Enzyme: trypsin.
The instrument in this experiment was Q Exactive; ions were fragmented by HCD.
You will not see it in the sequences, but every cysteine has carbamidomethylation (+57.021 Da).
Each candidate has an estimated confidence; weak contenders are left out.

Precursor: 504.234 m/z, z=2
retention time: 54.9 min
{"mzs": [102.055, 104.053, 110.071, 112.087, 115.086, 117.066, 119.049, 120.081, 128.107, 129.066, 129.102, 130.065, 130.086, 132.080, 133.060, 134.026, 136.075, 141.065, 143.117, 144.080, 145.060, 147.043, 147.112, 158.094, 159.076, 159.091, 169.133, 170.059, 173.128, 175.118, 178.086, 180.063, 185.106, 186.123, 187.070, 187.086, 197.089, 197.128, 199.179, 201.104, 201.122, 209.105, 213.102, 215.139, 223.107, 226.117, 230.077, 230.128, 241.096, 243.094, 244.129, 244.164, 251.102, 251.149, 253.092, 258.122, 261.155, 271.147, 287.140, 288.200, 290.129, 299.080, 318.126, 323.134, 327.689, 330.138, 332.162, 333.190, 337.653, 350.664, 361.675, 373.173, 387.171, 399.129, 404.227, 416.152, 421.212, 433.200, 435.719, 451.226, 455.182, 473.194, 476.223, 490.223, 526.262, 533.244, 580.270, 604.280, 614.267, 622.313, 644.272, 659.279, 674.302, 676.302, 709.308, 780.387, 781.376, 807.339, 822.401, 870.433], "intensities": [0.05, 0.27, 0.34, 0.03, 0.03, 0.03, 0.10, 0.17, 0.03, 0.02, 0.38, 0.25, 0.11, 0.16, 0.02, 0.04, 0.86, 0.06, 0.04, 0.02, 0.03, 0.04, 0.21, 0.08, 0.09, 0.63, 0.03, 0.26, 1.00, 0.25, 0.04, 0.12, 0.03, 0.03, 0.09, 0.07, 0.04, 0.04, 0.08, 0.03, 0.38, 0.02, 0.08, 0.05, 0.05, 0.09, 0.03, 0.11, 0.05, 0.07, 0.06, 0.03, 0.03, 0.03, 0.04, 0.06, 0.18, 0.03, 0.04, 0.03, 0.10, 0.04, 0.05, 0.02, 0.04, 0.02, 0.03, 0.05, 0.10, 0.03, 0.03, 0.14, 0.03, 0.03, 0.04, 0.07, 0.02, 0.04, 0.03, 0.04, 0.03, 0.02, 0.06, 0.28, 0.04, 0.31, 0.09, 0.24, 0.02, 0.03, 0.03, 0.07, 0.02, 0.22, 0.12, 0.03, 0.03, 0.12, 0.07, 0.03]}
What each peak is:
y(1) 147.112
y(2) 261.155
y(4) 433.200
y(5) 490.223
y(6) 676.302
y(7) 807.339
b(2) 201.122
b(3) 332.162
y(1)-H2O 129.102
y(1)-NH3 130.086
y(2)-NH3 244.129
y(5)-NH3 473.194
y(6)-NH3 659.279
y(6)-NH3 2+ 330.138
b(6)-H2O 614.267
a(2) 173.128
int GGD 230.077
int WGGD 416.152
immonium M 104.053
immonium W 159.091
Proposed sequence: SLMWGGDNK - 99%
Modified residues: none
Elemental formula: C43H66N12O14S
Calculated monoisotopic mass: 1006.4542 Da
Order not fixed by the main ion series: S1-L2, G6-D7